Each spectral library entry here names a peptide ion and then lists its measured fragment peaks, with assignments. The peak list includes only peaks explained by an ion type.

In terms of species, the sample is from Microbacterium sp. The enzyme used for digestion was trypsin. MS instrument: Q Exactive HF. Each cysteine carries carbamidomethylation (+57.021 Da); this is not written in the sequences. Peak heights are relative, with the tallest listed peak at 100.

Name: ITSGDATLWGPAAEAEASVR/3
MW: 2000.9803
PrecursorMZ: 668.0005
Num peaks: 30
141.10 48 int PA-CO
143.08 9 int AA
155.08 38 int GP
159.08 9 int AS
159.09 100 imm(W)
159.11 21 int SV-CO
169.10 75 int PA
173.09 30 int AT
175.12 51 y1
187.11 30 int SV
187.14 37 a2
197.13 16 b2-H2O
201.09 16 int AE
215.14 28 b2
226.12 20 int GPA
240.13 24 int PAA
268.17 24 int ATL-H2O
286.18 9 int ATL
361.22 16 y3
432.26 31 y4
527.24 7 b6-H2O
561.30 32 y5
628.29 24 b7-H2O
632.34 76 y6
761.38 52 y7
832.41 58 y8
903.46 37 y9
1000.51 41 y10
1002.49 22 b10
1057.53 46 y11
Confidence: 99%